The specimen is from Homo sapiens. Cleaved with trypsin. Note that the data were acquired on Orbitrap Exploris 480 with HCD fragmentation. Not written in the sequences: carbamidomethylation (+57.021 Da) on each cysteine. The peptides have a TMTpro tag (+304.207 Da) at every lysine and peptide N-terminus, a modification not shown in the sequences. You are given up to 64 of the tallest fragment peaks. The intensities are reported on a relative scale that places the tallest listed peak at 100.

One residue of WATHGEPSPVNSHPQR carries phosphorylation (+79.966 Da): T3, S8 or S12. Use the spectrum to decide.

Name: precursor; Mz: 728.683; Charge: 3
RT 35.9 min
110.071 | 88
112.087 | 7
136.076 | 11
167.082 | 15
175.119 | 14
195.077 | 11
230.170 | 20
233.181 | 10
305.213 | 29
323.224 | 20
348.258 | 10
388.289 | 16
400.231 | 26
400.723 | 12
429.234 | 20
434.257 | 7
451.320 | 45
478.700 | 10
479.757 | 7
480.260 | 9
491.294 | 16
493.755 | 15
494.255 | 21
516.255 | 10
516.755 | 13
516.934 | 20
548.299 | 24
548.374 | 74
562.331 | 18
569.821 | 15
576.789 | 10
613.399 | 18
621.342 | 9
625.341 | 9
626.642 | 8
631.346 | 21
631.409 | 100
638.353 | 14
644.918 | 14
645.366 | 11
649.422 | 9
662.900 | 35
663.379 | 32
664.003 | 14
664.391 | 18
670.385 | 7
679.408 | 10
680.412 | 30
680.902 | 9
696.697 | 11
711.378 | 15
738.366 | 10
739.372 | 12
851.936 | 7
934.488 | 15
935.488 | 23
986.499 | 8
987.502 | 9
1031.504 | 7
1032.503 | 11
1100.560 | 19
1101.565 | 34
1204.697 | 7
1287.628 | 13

Compatible with y6 at 738.366 and y8 at 934.488: S8. Not compatible: S12. A fit to b5++ at 429.234, b6++ at 493.755 and b3 at 663.379 is obtained with S8 and not with T3. The position is S8, as in WATHGEPS[Phospho]PVNSHPQR.

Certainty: high, 99%
Matched peaks: 110.07 is Imm-H, 112.09 is Imm-R-NH3, 175.12 is y1, 305.21 is whole tag, 400.23 is y3, 400.72 is b4++, 429.23 is b5++, 491.29 is b1, 493.76 is b6++, 562.33 is b2, 576.79 is b8-H3PO4++, 645.37 is b3-H2O, 663.38 is b3, 738.37 is y6, 934.49 is y8, 986.50 is b6, 987.50 is b6 M+1, 1100.56 is y10-H3PO4